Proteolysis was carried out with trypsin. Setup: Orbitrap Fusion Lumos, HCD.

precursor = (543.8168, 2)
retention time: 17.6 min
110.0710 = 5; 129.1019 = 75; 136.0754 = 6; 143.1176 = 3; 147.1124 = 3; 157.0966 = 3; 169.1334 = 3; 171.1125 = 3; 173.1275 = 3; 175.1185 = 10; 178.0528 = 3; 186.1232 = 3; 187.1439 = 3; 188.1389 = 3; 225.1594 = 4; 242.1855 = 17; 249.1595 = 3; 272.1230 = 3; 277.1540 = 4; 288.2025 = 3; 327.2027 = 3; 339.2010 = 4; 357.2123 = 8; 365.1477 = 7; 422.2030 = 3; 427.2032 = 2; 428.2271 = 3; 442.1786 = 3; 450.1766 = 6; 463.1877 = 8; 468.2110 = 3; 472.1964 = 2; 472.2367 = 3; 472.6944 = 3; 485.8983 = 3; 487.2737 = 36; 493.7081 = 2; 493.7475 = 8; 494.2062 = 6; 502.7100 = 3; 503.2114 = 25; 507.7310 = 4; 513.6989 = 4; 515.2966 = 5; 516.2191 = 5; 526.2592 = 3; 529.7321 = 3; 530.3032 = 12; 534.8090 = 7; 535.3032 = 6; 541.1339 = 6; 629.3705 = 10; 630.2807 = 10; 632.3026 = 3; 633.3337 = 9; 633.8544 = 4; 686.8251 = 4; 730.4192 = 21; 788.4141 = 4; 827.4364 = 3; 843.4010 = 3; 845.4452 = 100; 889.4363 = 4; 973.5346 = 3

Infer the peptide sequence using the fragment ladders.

A precursor at m/z 543.8168 with charge 2+ means a neutral mass of 1085.619 Da.

Starting from water plus a proton (19.018), the y series reads from the C-terminus:
y1 175.1185: +156.1007 = R
y2 288.2025: +113.0840 = L/I
y4 530.3032: +242.1007 = maybe N + Q; order not shown
y5 629.3705: +99.0673 = V
y6 730.4192: +101.0487 = T
y7 845.4452: +115.0260 = D
y8 973.5346: +128.0894 = K
From the end of the y ladder to the whole peptide (MH+): 113.09 = L/I

From a start of one proton (1.007), the b ions read from the N-terminal end:
b2 242.1855: +241.1782 = maybe K + L/I; order not shown
b3 357.2123: +115.0268 = D

Reading, N- to C-terminus: LKDTV<gap 242.1007>LR (unresolved stretches are given as masses). Leu and Ile weigh the same, so both are written L.

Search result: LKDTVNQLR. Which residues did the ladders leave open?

242.1007: NQ, 242.102 by calculation
Peptide mass: 1085.619 Da (calculated).

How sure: 99%
Fragment assignments: 175.1185 [y1], 225.1594 [b2-NH3], 242.1855 [b2], 288.2025 [y2], 339.2010 [b3-H2O], 357.2123 [b3], 487.2737 [y8++], 530.3032 [y4], 534.8090 [prec-H2O++], 535.3032 [prec-NH3++], 629.3705 [y5], 730.4192 [y6], 827.4364 [y7-H2O], 845.4452 [y7], 973.5346 [y8]